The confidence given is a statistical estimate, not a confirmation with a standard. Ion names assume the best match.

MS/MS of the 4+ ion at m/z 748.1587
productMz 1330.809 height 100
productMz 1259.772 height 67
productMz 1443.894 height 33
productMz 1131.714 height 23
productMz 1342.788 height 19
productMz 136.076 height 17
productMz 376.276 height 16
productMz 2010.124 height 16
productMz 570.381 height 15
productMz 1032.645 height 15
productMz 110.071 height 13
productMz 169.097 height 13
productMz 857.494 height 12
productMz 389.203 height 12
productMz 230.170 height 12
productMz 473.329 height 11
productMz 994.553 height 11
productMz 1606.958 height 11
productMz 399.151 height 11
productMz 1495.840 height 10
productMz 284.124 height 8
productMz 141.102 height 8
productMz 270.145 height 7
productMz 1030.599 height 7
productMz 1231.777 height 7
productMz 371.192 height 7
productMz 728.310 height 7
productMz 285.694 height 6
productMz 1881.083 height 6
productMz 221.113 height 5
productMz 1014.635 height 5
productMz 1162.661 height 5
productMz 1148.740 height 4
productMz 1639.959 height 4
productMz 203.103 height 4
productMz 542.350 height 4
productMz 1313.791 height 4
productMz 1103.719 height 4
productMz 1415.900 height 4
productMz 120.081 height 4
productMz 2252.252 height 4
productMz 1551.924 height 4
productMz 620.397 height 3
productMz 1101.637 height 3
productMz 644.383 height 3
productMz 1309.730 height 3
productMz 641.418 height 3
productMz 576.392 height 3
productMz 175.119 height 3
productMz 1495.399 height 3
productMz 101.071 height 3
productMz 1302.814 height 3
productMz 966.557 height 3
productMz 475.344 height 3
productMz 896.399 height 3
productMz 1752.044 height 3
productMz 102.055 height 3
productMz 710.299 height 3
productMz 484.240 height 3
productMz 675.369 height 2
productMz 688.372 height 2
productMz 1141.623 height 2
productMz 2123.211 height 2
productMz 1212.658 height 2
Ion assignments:
221.113,y2
389.203,y4
1032.645,b6
1131.714,b7
1259.772,b8
1330.809,b9
1443.894,b10
1606.958,b11
102.055,y1-H2O
203.103,y2-H2O
371.192,y4-H2O
1014.635,b6-H2O
1313.791,b9-NH3
1103.719,a7
1231.777,a8
1302.814,a9
1415.900,a10
141.102,internal PA-CO
169.097,internal PA
270.145,internal PAT
284.124,internal PAD
399.151,internal PADD
101.071,Imm-Q
136.076,Imm-Y
230.170,tag ion
Peptide: (+229.16)-K(+229.16)GSITSVQAIYVPADDLTDPAPATT
P(correct): 90%
Modifications: a TMT 6/10/11-plex tag on the N-terminus and a TMT 6/10/11-plex tag on K1
Chemical formula: C127[13C]8H219N29[15N]2O44
Calculated monoisotopic mass: 2988.6061 Da
Precursor mass error: -0.1 ppm
Backbone bonds with an ion: 8 of 24
Protein match: ATP synthase F(1) complex subunit beta, mitochondrial (ATP5F1B, P06576)
Position in protein: 351-375
Organism: Homo sapiens
Termini: one end was not made by the enzyme
Stretches of unproven order: K1-S6, V12-A21, P22-A23

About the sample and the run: The analysed material came from Homo sapiens. Experimental condition: material: esophageal biopsy; multiplexed: Barrett's esophagus, paired adjacent normal and non-Barrett's control biopsies. The peptides result from digestion with trypsin. Acquisition instrument: Q Exactive HF-X. Fragment m/z values are singly charged equivalents where a charge could be assigned, and as recorded otherwise.